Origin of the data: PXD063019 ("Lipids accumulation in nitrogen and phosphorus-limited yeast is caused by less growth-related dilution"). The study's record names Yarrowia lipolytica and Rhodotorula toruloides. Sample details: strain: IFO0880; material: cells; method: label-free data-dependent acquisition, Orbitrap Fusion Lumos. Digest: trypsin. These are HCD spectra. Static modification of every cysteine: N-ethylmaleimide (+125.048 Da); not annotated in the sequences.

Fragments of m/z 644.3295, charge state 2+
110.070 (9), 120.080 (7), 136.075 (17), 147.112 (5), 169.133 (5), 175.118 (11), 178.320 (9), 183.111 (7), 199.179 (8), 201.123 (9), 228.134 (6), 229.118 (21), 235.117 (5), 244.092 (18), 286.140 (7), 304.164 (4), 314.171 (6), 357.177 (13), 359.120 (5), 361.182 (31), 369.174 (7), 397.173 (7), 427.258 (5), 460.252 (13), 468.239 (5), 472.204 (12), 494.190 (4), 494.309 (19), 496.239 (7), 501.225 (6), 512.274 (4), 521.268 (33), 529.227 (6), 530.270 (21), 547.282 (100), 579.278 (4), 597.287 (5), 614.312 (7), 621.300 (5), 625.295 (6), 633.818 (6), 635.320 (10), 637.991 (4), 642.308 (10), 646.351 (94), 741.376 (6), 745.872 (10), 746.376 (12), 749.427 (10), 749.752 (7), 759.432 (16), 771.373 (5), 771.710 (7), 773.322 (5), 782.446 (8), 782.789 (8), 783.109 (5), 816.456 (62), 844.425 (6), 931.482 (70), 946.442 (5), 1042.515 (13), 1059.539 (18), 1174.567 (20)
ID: LDQDGLVSVGER (99%)
Chemical formula: C53H90N16O21
Monoisotopic mass: 1286.6466 Da
Mass error: -1.7 ppm
Explained intensity: 71%
Cleavages seen: 11 of 11
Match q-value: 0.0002
Measured neutral mass: 1286.644 Da
Order taken from the database: none
Ion assignments: 175.118 -> y1, 304.164 -> y2, 361.182 -> y3, 460.252 -> y4, 547.282 -> y5, 646.351 -> y6, 759.432 -> y7, 816.456 -> y8, 931.482 -> y9, 1059.539 -> y10, 530.270 -> y10(2+), 1174.567 -> y11, 229.118 -> b2, 357.177 -> b3, 472.204 -> b4, 529.227 -> b5, 642.308 -> b6, 741.376 -> b7, 1042.515 -> y10-NH3, 521.268 -> y10-H2O(2+), 579.278 -> y11-NH3(2+), 201.123 -> a2, 501.225 -> a5, 614.312 -> a6, 635.320 -> prec-H2O(2+), 244.092 -> internal DQ, 286.140 -> internal DGL, 359.120 -> internal DQD